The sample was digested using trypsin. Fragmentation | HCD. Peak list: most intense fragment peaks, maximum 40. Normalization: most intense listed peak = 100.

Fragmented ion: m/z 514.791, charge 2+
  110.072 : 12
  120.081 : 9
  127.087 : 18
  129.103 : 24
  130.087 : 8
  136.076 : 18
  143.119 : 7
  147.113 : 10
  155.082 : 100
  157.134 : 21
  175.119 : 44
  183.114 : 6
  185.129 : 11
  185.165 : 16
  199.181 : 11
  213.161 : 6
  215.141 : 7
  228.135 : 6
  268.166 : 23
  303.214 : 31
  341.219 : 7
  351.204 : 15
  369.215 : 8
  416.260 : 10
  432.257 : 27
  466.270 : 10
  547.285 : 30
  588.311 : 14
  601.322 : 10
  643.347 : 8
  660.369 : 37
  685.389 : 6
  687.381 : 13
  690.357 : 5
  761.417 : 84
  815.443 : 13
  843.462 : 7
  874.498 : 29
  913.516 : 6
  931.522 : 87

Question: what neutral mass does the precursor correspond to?
The value is 1027.567 Da, the product of (m/z − 1.00728) and 2.

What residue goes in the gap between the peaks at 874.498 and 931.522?
The gap equals 57.024 and corresponds to glycine (G), which has a residue mass of 57.021.

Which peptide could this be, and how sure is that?
1. PGLTIDEKR [fairly confident]
2. PGITIDEKR [doubtful]
I/L variants: identical fragment masses.

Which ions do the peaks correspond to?
127.09 a2
155.08 b2
175.12 y1
215.14 int. LT
268.17 b3
303.21 y2
341.22 a4
351.20 b4-H2O
369.22 b4
432.26 y3
466.27 y8^2
547.29 y4
643.35 y5-NH3
660.37 y5
761.42 y6
874.50 y7
913.52 y8-H2O
931.52 y8

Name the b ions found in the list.
b2, b3 and b4.